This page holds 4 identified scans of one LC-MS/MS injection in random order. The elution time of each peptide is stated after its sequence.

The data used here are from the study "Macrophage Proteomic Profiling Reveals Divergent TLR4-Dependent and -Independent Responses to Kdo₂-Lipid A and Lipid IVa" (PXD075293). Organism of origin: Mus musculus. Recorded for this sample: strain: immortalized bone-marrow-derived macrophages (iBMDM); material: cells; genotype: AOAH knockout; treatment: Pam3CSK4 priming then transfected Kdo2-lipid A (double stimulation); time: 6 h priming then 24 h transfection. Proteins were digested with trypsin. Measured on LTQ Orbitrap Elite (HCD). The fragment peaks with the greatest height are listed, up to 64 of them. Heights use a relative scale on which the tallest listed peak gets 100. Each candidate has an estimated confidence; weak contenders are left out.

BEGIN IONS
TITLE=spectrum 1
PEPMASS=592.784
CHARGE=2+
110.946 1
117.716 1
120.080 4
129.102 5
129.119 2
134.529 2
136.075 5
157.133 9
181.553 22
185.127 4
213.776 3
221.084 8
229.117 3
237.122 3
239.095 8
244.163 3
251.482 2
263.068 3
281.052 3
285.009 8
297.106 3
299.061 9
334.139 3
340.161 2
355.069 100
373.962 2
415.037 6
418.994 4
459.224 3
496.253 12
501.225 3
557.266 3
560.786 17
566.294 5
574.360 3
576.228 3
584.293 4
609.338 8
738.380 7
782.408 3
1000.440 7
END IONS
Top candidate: ALDM[Oxidation]EISAYR
Est. probability: 99%
Fragment assignments:
| m/z | ion |
|---|---|
| 136.075 | immonium Y |
| 157.133 | a2 |
| 185.127 | b2 |
| 496.253 | y4 |
| 557.266 | y9(2+) |
| 560.786 | precursor-CH4SO(2+) |
| 576.228 | b5 |
| 609.338 | y5 |
| 738.380 | y6 |
| 1000.440 | y8 |
Recorded at 66.3 min

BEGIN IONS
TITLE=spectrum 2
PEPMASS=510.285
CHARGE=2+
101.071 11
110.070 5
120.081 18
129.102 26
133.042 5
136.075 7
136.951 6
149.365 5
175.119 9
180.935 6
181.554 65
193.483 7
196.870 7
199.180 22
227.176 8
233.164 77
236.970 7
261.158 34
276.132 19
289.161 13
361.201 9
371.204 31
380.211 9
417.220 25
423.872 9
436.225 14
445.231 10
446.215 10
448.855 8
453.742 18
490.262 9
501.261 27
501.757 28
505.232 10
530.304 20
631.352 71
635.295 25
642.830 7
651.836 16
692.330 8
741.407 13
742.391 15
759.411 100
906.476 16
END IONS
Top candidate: IFQTIQNR
Est. probability: 99%
Fragment assignments:
| m/z | ion |
|---|---|
| 101.071 | immonium Q |
| 120.081 | immonium F |
| 175.119 | y1 |
| 233.164 | a2 |
| 261.158 | b2 |
| 276.132 | internal FQ |
| 289.161 | y2 |
| 371.204 | b3-H2O |
| 380.211 | y6(2+) |
| 417.220 | y3 |
| 445.231 | y7-NH3(2+) |
| 453.742 | y7(2+) |
| 490.262 | b4 |
| 530.304 | y4 |
| 631.352 | y5 |
| 741.407 | y6-H2O |
| 742.391 | y6-NH3 |
| 759.411 | y6 |
| 906.476 | y7 |
Recorded at 53.7 min

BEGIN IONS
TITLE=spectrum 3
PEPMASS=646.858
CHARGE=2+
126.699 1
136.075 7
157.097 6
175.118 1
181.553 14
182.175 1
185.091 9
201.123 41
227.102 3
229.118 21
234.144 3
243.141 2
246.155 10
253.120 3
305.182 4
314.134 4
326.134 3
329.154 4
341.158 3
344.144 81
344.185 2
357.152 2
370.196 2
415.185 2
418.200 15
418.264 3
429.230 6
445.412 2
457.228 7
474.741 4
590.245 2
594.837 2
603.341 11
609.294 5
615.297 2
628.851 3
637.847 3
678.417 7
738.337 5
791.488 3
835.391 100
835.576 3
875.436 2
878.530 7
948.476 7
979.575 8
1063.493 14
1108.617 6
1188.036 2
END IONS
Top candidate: SPETSLFIIASK
Est. probability: 99%
Fragment assignments:
| m/z | ion |
|---|---|
| 157.097 | a2 |
| 185.091 | b2 |
| 234.144 | y2 |
| 305.182 | y3 |
| 314.134 | b3 |
| 415.185 | b4 |
| 418.264 | y4 |
| 594.837 | y11-NH3(2+) |
| 603.341 | y11(2+) |
| 615.297 | b6 |
| 637.847 | precursor-H2O(2+) |
| 678.417 | y6 |
| 791.488 | y7 |
| 875.436 | b8 |
| 878.530 | y8 |
| 979.575 | y9 |
| 1108.617 | y10 |
Recorded at 92.5 min

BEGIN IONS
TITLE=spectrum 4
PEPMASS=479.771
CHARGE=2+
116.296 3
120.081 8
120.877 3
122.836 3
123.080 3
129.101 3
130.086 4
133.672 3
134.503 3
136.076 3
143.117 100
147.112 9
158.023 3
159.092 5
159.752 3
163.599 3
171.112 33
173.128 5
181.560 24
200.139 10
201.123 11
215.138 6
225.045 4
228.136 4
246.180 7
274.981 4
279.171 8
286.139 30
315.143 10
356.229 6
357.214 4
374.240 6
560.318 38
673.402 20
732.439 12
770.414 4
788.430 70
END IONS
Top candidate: GLDLWQVK
Est. probability: 99%
Fragment assignments:
| m/z | ion |
|---|---|
| 129.101 | y1-H2O |
| 130.086 | y1-NH3 |
| 143.117 | a2 |
| 147.112 | y1 |
| 159.092 | immonium W |
| 171.112 | b2 |
| 200.139 | internal QV-CO |
| 228.136 | internal QV |
| 246.180 | y2 |
| 286.139 | b3 |
| 315.143 | internal WQ |
| 356.229 | y3-H2O |
| 357.214 | y3-NH3 |
| 374.240 | y3 |
| 560.318 | y4 |
| 673.402 | y5 |
| 770.414 | y6-H2O |
| 788.430 | y6 |
Recorded at 87.6 min